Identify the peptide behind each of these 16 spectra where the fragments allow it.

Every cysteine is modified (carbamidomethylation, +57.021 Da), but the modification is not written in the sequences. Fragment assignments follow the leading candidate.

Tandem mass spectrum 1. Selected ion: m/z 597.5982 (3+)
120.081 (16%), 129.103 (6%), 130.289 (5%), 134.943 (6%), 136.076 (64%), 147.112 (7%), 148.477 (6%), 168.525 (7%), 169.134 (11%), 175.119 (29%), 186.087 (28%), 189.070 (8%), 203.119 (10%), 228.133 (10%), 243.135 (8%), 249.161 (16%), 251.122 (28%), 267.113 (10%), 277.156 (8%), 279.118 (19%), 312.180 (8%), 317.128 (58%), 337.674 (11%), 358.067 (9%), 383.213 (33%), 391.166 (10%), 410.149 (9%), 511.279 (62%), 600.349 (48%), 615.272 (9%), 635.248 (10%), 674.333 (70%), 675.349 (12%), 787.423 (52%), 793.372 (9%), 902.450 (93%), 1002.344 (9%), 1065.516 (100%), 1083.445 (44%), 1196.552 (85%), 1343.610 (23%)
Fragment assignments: 175.12 -> y1 +R, 312.18 -> y2 +H, 383.21 -> y3 +A, 511.28 -> y4 +Q, 674.33 -> y5 +Y, 337.67 -> y5++, 787.42 -> y6 +L, 902.45 -> y7 +D, 1065.52 -> y8 +Y, 1196.55 -> y9 +M, 1343.61 -> y10 +F, 189.07 -> b2 +MG, 317.13 -> b3 +Q, 186.09 -> int GQ, 249.16 -> int LY-CO, 251.12 -> int MF-CO, 277.16 -> int LY, 279.12 -> int MF, 120.08 -> F immonium, 136.08 -> Y immonium
Sequences that fit:
1) MGQMFMYDLYQAHR [99%]
Neutral mass: 1789.773 Da
Order taken from the database: M1-G2

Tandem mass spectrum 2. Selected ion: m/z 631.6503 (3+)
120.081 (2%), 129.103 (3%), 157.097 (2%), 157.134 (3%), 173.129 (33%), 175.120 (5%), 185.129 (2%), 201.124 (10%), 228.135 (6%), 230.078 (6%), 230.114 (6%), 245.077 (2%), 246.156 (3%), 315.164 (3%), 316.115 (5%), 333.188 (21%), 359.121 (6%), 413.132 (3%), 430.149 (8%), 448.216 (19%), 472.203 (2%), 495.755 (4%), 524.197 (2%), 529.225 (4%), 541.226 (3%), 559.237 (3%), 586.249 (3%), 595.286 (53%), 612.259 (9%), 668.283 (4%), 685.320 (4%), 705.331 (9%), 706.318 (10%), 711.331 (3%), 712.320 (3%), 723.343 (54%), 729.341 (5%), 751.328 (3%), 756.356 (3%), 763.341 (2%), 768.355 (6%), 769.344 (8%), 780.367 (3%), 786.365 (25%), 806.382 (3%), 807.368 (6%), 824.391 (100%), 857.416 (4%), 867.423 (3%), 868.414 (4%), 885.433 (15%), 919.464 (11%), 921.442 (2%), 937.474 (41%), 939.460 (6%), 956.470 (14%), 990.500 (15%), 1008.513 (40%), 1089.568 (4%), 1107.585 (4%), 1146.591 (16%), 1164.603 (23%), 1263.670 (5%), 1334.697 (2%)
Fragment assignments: 175.12 -> y1 +R, 246.16 -> y2 +A, 333.19 -> y3 +S, 448.22 -> y4 +D, 595.29 -> y5 +F, 723.34 -> y6 +Q, 824.39 -> y7 +T, 937.47 -> y8 +L, 1008.51 -> y9 +A, 1107.59 -> y10 +V, 1164.60 -> y11 +G, 1263.67 -> y12 +V, 1334.70 -> y13 +A, 201.12 -> b2 +SL, 315.16 -> b3 +N, 559.24 -> b5 +DE, 729.34 -> b7 +AV, 786.37 -> b8 +G, 885.43 -> b9 +V, 956.47 -> b10 +A, 705.33 -> y6-H2O, 706.32 -> y6-NH3, 806.38 -> y7-H2O, 807.37 -> y7-NH3, 919.46 -> y8-H2O, 990.50 -> y9-H2O, 495.76 -> y9-H2O++, 1089.57 -> y10-H2O, 1146.59 -> y11-H2O, 541.23 -> b5-H2O, 612.26 -> b6-H2O, 711.33 -> b7-H2O, 712.32 -> b7-NH3, 768.36 -> b8-H2O, 769.34 -> b8-NH3, 867.42 -> b9-H2O, 868.41 -> b9-NH3, 173.13 -> a2, 129.10 -> int VG-CO, 157.10 -> int VG, 157.13 -> int AL-CO, 185.13 -> int AL, 228.14 -> int LN, 230.08 -> int ND, 230.11 -> int TQ, 245.08 -> int DE, 316.12 -> int DEA, 359.12 -> int NDE, 472.20 -> int LNDE, 120.08 -> F immonium
Sequences that fit:
1) SLNDEAVGVALTQFDSAR [99%]
Neutral mass: 1891.929 Da
Order taken from the database: S1-L2, D4-E5

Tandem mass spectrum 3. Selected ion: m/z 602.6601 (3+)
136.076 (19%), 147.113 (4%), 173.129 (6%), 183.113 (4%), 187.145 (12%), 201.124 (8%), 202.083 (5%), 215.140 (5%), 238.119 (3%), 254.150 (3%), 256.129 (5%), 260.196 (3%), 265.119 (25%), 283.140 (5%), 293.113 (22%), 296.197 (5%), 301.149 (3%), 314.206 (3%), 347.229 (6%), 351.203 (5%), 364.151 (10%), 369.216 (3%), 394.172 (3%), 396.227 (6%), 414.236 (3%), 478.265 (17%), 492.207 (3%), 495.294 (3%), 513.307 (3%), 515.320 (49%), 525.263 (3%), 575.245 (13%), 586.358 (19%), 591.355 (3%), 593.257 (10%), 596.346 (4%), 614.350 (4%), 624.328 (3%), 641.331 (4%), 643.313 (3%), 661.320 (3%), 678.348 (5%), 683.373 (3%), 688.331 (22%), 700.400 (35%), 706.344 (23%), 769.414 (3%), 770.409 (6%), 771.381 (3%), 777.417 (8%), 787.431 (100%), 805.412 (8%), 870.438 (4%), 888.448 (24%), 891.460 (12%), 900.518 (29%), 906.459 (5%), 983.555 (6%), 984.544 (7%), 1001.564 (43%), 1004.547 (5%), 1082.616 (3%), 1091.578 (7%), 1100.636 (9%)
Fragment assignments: 147.11 -> y1 +K, 260.20 -> y2 +I, 347.23 -> y3 +S, 515.32 -> y5 +PA, 586.36 -> y6 +A, 700.40 -> y7 +N, 787.43 -> y8 +S, 900.52 -> y9 +L, 1001.56 -> y10 +T, 1100.64 -> y11 +V, 293.11 -> b2 +YE, 364.15 -> b3 +A, 492.21 -> b5 +AG, 593.26 -> b6 +T, 706.34 -> b7 +L, 805.41 -> b8 +V, 906.46 -> b9 +T, 201.12 -> y4-NH3++, 683.37 -> y7-NH3, 769.41 -> y8-H2O, 770.41 -> y8-NH3, 983.56 -> y10-H2O, 984.54 -> y10-NH3, 1082.62 -> y11-H2O, 575.25 -> b6-H2O, 688.33 -> b7-H2O, 888.45 -> b9-H2O, 265.12 -> a2, 678.35 -> a7, 777.42 -> a8, 187.15 -> int TL-CO, 202.08 -> int SN, 215.14 -> int TL, 238.12 -> int PAS-H2O, 256.13 -> int PAS, 283.14 -> int NAP, 296.20 -> int TLV-H2O, 301.15 -> int AAGT, 314.21 -> int TLV, 369.22 -> int PASI, 136.08 -> Y immonium
Sequences that fit:
1) YEAAGTLVTLSNAPASIK [99%]
Neutral mass: 1804.958 Da
Order taken from the database: Y1-E2, A4-G5, P14-A15

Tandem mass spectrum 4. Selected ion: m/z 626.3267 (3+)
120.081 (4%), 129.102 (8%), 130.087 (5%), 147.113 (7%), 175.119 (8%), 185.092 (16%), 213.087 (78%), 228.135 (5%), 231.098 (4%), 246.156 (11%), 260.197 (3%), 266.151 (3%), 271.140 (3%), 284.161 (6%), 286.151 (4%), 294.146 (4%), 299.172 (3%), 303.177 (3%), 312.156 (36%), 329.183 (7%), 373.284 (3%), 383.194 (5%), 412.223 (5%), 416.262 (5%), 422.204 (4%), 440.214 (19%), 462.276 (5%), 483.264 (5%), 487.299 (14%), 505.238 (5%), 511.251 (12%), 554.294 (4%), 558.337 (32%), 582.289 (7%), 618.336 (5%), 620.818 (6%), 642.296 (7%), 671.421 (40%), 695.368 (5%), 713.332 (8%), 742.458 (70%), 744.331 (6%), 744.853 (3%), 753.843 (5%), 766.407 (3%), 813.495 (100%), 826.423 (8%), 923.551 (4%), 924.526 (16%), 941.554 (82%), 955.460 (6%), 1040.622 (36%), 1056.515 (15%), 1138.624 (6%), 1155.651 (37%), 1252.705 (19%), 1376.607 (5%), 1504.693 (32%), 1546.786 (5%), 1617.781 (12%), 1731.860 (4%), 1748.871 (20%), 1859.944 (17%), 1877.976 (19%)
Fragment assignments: 147.11 -> y1 +K, 260.20 -> y2 +L, 373.28 -> y3 +I, 1748.87 -> y14, 1504.69 -> b12, 1617.78 -> b13 +I, 129.10 -> y1-H2O, 130.09 -> y1-NH3, 1731.86 -> y14-NH3, 744.33 -> b12-NH3++, 120.08 -> F immonium
Sequences that fit:
1) KDENEEEFRVLDILK [90%]
Neutral mass: 1875.958 Da
Order taken from the database: D2-D12

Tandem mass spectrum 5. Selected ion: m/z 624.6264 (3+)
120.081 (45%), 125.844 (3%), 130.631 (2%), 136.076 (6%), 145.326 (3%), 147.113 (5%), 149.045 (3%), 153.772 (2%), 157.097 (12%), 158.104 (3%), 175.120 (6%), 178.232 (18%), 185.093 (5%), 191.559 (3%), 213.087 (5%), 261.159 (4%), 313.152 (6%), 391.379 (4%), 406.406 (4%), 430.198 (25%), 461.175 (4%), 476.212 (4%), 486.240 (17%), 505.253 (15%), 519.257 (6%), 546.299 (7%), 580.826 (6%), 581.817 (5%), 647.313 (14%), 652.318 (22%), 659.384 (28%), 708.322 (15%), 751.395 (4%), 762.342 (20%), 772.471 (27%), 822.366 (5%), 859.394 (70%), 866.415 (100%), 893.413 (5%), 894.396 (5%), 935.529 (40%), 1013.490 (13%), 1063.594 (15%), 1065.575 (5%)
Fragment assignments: 175.12 -> y1 +R, 519.26 -> y5, 647.31 -> y6 +Q, 762.34 -> y7 +D, 859.39 -> y8 +P, 430.20 -> y8++, 505.25 -> b5, 652.32 -> b6 +F, 751.40 -> b7 +V, 866.42 -> b8 +D, 1013.49 -> b9 +F, 185.09 -> int PD-CO, 213.09 -> int PD, 120.08 -> F immonium, 136.08 -> Y immonium
Sequences that fit:
1) RGGYAFVDFPDQSAADR [99%]
Neutral mass: 1870.857 Da
Order taken from the database: R1-A5, S13-D16

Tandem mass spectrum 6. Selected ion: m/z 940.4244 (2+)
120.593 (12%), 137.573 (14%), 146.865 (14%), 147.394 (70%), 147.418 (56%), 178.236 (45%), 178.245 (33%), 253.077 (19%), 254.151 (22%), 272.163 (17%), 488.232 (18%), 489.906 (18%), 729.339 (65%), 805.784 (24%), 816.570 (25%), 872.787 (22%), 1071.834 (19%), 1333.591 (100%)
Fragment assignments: 488.23 -> y4, 729.34 -> y7 +PGS, 1333.59 -> y13, 272.16 -> b3 +ASI, 254.15 -> b3-H2O
Sequences that fit:
1) ASIAGM[+15.9949]PTGDFSPGSPDEK [60%]
Neutral mass: 1878.834 Da

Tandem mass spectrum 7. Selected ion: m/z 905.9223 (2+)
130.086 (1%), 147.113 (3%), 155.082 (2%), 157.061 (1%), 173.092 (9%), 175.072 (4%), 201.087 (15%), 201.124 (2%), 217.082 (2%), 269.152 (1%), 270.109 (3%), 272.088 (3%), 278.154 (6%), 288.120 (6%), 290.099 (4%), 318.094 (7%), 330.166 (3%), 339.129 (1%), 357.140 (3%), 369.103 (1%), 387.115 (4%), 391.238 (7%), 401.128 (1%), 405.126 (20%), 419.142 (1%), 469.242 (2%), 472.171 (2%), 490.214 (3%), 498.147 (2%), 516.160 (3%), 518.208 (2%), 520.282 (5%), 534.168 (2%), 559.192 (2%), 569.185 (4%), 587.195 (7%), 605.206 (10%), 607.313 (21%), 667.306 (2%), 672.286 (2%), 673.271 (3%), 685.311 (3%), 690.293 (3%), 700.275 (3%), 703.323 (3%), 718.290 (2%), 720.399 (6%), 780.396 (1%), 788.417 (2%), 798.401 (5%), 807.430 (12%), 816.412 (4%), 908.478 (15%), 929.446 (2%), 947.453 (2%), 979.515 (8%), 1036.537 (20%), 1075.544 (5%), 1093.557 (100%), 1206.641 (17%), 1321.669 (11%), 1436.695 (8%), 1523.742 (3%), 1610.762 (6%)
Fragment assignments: 147.11 -> y1 +K, 278.15 -> y2 +M, 391.24 -> y3 +L, 520.28 -> y4 +E, 607.31 -> y5 +S, 720.40 -> y6 +I, 807.43 -> y7 +S, 908.48 -> y8 +T, 979.52 -> y9 +A, 1036.54 -> y10 +G, 1093.56 -> y11 +G, 1206.64 -> y12 +I, 1321.67 -> y13 +D, 1436.70 -> y14 +D, 1523.74 -> y15 +S, 1610.76 -> y16 +S, 201.09 -> b2 +AE, 288.12 -> b3 +S, 605.21 -> b6 +SDD, 718.29 -> b7 +I, 130.09 -> y1-NH3, 1075.54 -> y11-H2O, 270.11 -> b3-H2O, 357.14 -> b4-H2O, 472.17 -> b5-H2O, 587.20 -> b6-H2O, 700.28 -> b7-H2O, 173.09 -> a2, 690.29 -> a7, 157.06 -> int SS-H2O, 175.07 -> int SS, 201.12 -> int SI, 217.08 -> int ES, 272.09 -> int SSD-H2O, 290.10 -> int SSD, 318.09 -> int SDD, 330.17 -> int ISE, 405.13 -> int SSDD, 419.14 -> int ESSD
Sequences that fit:
1) AESSDDIGGATSISELMK [99%]
Neutral mass: 1809.830 Da
Order taken from the database: A1-E2

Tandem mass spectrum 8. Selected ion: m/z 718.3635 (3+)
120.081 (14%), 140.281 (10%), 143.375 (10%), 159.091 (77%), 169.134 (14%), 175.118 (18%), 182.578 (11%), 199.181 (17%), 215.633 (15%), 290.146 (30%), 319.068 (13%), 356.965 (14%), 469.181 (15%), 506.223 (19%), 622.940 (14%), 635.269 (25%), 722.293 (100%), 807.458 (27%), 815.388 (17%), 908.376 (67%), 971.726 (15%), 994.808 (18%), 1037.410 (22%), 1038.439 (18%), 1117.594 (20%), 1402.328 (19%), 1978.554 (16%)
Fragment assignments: 175.12 -> y1 +R, 290.15 -> y2 +D, 506.22 -> y4 +TD, 635.27 -> y5 +E, 722.29 -> y6 +S, 908.38 -> y7 +W, 1037.41 -> y8 +E, 807.46 -> b8, 199.18 -> a2, 159.09 -> W immonium
Sequences that fit:
1) LIGPPDTLPVLEWSETDDR [90%]
Neutral mass: 2152.069 Da
Order taken from the database: L1-L8, P9-L11, T16-D17

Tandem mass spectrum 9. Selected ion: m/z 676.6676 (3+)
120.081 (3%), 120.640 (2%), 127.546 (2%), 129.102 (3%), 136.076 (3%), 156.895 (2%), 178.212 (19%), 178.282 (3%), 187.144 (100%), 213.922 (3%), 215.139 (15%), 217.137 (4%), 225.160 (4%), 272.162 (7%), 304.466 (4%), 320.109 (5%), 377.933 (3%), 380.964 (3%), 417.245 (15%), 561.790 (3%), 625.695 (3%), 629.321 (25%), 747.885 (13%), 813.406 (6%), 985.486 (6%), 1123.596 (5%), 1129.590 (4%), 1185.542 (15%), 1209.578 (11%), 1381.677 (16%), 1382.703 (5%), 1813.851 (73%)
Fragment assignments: 417.25 -> y4, 629.32 -> y6 +PD, 985.49 -> y9 +NLE, 561.79 -> y10++ +H, 1209.58 -> y11 +S, 1381.68 -> y13 +TA, 747.89 -> y14++ +I, 813.41 -> y15++ +M, 1813.85 -> y17 +GM, 215.14 -> b2 +TI, 272.16 -> b3 +G, 129.10 -> y1-H2O, 187.14 -> a2, 320.11 -> int GMM
Sequences that fit:
1) TIGMMITASHNLEPDNGVK [99%]
Neutral mass: 2026.981 Da
Order taken from the database: T1-I2, T7-A8, N11-E13, P14-D15, N16-K19

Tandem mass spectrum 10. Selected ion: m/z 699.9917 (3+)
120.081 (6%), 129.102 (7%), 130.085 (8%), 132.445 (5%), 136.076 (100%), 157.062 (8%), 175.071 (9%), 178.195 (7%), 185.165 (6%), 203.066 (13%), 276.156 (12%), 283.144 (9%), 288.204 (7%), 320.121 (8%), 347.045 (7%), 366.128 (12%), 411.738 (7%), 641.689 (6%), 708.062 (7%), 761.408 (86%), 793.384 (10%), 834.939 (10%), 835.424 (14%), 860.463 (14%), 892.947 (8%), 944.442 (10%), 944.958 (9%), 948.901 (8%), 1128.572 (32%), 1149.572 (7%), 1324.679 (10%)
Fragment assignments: 276.16 -> y2 +EK, 761.41 -> y7, 860.46 -> y8 +V, 1128.57 -> y10 +HM, 1324.68 -> y12 +PV, 793.38 -> y14++ +NM[+15.9949], 203.07 -> b2 +SD, 366.13 -> b3 +Y, 129.10 -> y1-H2O, 130.09 -> y1-NH3, 175.07 -> a2, 120.08 -> F immonium, 136.08 -> Y immonium
Sequences that fit:
1) SDYFNM[+15.9949]PVHMVPTSTVEK [90%]
Neutral mass: 2096.953 Da
Order taken from the database: S1-D2, N5-M6, P7-V8, H9-M10, P12-V16, E17-K18

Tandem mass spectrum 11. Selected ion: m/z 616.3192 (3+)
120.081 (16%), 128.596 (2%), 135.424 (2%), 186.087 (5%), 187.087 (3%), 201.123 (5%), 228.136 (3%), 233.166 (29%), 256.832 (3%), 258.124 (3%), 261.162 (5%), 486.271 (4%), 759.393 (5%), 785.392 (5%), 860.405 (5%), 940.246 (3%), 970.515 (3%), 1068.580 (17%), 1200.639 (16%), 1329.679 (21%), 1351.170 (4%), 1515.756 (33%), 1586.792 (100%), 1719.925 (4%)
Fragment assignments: 1200.64 -> y10, 1329.68 -> y11 +E, 1515.76 -> y12 +W, 1586.79 -> y13 +A, 261.16 -> b2 +FI, 1068.58 -> y9-H2O, 785.39 -> y13-NH3++, 970.52 -> b8-NH3, 233.17 -> a2, 228.14 -> int NL, 258.12 -> int AW, 120.08 -> F immonium
Sequences that fit:
1) FIAWENLIDETRPSR [90%]
Neutral mass: 1845.936 Da
Order taken from the database: F1-I2, N6-R15

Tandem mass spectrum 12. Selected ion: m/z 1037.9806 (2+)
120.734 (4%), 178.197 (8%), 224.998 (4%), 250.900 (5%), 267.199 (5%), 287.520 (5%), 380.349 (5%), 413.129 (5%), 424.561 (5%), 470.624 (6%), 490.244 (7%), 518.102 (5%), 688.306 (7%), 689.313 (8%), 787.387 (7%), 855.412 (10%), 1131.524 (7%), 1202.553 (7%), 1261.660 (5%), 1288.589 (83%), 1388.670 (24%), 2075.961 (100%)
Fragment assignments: 490.24 -> y6, 1288.59 -> y16, 688.31 -> b7, 787.39 -> b8 +V
Sequences that fit:
1) [-17.0265]-QSPAPSHVSAGAGPAASEGGGSGR [60%]
Neutral mass: 2073.947 Da

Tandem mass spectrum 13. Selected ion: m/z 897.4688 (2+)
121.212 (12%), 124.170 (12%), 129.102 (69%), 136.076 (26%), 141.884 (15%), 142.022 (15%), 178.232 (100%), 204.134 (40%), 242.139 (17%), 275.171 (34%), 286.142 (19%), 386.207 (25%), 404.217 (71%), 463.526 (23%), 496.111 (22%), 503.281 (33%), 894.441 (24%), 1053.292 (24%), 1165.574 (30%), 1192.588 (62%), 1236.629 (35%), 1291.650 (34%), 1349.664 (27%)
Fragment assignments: 204.13 -> y2 +GK, 275.17 -> y3 +A, 404.22 -> y4 +E, 503.28 -> y5 +V, 894.44 -> y8 +EYV, 1165.57 -> y11 +DGV, 1236.63 -> y12 +A, 1192.59 -> b12, 1291.65 -> b13 +V, 129.10 -> y1-H2O, 386.21 -> y4-H2O, 286.14 -> int GVE, 136.08 -> Y immonium
Sequences that fit:
1) KTGSAIADGVEYVVEAGK [90%]
Neutral mass: 1792.923 Da
Order taken from the database: K1-I6, D8-V10, E11-Y12, G17-K18

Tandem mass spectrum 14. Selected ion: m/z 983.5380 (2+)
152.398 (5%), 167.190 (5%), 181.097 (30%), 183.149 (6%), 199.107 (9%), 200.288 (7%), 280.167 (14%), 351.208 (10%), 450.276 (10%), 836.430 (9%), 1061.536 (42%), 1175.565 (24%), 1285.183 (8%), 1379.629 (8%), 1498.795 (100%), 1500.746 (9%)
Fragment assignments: 836.43 -> y7, 1061.54 -> y9 +PQ, 1175.57 -> y10 +N, 1498.80 -> y13 +PIL, 351.21 -> b4-H2O, 450.28 -> b5-H2O, 181.10 -> int PT-H2O, 199.11 -> int PT
Sequences that fit:
1) VAPTVPILNPQTVSLCEK [60%]
Neutral mass: 1965.061 Da

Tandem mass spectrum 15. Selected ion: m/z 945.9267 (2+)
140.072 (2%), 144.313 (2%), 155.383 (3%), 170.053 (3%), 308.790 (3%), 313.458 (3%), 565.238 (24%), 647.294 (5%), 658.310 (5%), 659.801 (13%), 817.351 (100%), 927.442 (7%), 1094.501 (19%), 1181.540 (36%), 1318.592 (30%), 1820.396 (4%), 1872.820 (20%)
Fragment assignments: 1094.50 -> y9, 1181.54 -> y10 +S, 1318.59 -> y11 +H, 659.80 -> y11++
Sequences that fit:
1) ETENVHSSEEIENAFR [60%]
Neutral mass: 1889.839 Da

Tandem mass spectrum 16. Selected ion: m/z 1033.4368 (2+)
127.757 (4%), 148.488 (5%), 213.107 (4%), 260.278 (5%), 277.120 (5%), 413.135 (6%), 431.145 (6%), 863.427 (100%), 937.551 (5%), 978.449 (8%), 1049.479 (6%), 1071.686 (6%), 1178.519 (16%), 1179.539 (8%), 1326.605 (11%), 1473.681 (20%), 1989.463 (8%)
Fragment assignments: 863.43 -> y7, 978.45 -> y8 +D, 1049.48 -> y9 +A, 1178.52 -> y10 +E, 431.15 -> b4, 413.14 -> b4-H2O, 277.12 -> int FE
Sequences that fit:
1) EDDAYFFEADPTVFEDR [90%]
Neutral mass: 2064.859 Da
Order taken from the database: E1-A4, Y5-F7, P11-R17

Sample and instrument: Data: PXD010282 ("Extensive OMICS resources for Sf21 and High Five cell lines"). Organisms in this study: Spodoptera frugiperda and Trichoplusia ni. Proteogenomic resource study building genome assemblies and gene predictions for the insect cell lines Sf21 (Spodoptera frugiperda) and High Five (Trichoplusia ni). Deep proteomes of each cell line were acquired to validate predicted genes; there is no experimental treatment. Peptides were generated by digestion with trypsin. These are deconvoluted peaks, so an ion of higher charge, the precursor included, can appear at its 1+ m/z.